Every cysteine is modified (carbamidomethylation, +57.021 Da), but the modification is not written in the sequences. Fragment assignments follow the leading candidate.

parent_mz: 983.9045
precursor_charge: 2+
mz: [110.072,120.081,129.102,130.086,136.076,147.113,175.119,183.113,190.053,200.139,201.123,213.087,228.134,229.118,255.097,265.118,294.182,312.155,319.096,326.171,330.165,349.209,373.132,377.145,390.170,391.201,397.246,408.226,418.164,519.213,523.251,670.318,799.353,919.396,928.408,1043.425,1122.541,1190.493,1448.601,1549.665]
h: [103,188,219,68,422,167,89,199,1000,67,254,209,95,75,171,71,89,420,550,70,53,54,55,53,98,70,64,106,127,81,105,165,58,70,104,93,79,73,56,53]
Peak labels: Imm-F 120.081, y1-H2O 129.102, y1-NH3 130.086, y1 147.113, internal VT-H2O 183.113, b1 190.053, internal VT 201.123, internal EV 229.118, b2-CH4SO 255.097, y2 294.182, internal EVT-H2O 312.155, b2 319.096, internal EVT 330.165, internal NFD 377.145, a3 390.170, y3-NH3 391.201, y3 408.226, b3 418.164, b4 519.213, y4 523.251, y5 670.318, y6 799.353, y7 928.408, y8 1043.425, y9 1190.493, y12 1448.601, y13 1549.665
Best hit: [Acetyl]-M[Oxidation]EVTGSNFDEEFDNFK 0.99
Modified residues: acetylation on the N-terminus and oxidation on M1
Chemical formula: C85H119N19O33S
Monoisotopic mass: 1965.7938 Da
Precursor mass error: +0.3 ppm
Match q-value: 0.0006
Precursor neutral mass: 1965.794 Da
Order not shown by the fragments: G5-N7

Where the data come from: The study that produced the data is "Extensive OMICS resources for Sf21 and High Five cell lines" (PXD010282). Organisms in this study: Spodoptera frugiperda and Trichoplusia ni. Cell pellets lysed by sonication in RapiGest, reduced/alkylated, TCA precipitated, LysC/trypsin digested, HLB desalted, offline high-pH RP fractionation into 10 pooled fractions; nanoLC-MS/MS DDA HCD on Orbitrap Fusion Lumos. Conditions of this sample: strain: Sf21; material: cells; extract: tryptic peptides, high pH reversed-phase prefractionated; method: MaxQuant Andromeda peak list, HCD FTMS. Proteolysis was carried out with trypsin. Fragment peaks have been charge-reduced to 1+ wherever their charge could be determined.